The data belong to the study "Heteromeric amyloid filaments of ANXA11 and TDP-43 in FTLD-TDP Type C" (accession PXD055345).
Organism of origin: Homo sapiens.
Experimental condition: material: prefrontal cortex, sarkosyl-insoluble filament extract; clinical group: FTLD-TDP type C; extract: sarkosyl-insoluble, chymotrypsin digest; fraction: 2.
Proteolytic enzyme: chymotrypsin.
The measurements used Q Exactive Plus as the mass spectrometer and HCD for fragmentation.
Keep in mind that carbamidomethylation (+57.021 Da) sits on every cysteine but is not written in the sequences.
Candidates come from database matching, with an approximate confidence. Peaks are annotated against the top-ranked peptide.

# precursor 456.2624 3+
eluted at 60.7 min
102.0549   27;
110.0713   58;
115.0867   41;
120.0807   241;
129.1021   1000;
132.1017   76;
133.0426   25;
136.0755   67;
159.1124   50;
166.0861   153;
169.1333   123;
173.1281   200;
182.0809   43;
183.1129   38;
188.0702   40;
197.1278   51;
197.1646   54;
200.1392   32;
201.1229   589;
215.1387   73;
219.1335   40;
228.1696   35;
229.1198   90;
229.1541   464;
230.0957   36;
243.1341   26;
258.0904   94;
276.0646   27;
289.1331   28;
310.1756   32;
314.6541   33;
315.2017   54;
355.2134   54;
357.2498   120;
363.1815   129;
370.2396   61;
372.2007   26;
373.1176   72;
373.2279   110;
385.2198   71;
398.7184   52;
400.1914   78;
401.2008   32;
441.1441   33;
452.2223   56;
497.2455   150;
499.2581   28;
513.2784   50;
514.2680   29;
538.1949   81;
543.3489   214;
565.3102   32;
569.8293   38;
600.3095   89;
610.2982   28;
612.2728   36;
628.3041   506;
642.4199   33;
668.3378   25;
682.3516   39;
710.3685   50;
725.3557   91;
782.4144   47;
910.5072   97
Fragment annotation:
ion	m/z
a2	201.1229
b6	628.3041
y2	229.1541
y5	543.3489
b10-NH3++	497.2455
b7++	363.1815
int. PV-CO	169.1333
y3	357.2498
b7	725.3557
b2	229.1198
a6	600.3095
int. GRGE	400.1914
y1	132.1017
y7++	370.2396
int. SVK	315.2017
int. PV	197.1278
y11++	569.8293
int. VK	228.1696
y6	642.4199
b6++	314.6541
b5	499.2581
b6-H2O	610.2982
imm E	102.0549
Proposed sequence: DLGRGEPVSVKPL
Reliability: firm, 99%
Other possibilities: none found
Molecular formula: C60H103N17O19
Calculated monoisotopic mass: 1365.7616 Da
Intensity explained: 48%
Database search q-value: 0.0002
Neutral mass: 1365.765 Da
Order not shown by the fragments: D1-L2, G3-G5, S9-V10